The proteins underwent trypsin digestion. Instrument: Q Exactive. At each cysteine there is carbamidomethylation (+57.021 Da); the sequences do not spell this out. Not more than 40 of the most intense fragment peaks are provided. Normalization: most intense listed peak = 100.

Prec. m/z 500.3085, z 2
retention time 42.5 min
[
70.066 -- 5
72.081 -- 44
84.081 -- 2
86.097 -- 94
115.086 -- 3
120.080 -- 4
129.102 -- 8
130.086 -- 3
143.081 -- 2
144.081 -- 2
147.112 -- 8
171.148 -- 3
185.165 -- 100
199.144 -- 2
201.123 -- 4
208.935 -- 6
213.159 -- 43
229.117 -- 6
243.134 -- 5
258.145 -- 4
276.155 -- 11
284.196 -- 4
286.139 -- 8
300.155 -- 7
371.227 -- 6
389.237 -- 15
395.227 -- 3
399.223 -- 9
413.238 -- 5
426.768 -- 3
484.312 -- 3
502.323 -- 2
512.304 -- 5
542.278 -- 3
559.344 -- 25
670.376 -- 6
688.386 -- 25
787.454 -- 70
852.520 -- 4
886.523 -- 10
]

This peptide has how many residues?
The peptide is 9 residues long.

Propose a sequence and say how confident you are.
1. LVVEGLLEK: 99%

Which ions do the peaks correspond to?
V immonium (72.081) | K-NH3 immonium (84.081) | L/I immonium (86.097) | y1-H2O (129.102) | y1-NH3 (130.086) | y1 (147.112) | int. VV-CO (171.148) | a2 (185.165) | int. VV (199.144) | int. VE-CO (201.123) | b2 (213.159) | int. VE (229.117) | int. LE (243.134) | y2-H2O (258.145) | y2 (276.155) | int. GLL (284.196) | int. VEG (286.139) | int. EGL (300.155) | y3-H2O (371.227) | y3 (389.237) | int. VEGL (399.223) | int. EGLL (413.238) | y4-H2O (484.312) | y4 (502.323) | y5 (559.344) | y6-H2O (670.376) | y6 (688.386) | y7 (787.454) | y8 (886.523)

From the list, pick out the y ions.
y1, y2, y3, y4, y5, y6, y7 and y8.

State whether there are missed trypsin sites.
Missed sites: 0.

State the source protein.
Nucleotide-diphosphate-sugar epimerase/NmrA family protein (RAM_15580, A0A9R0U8A6), residues 14 to 22.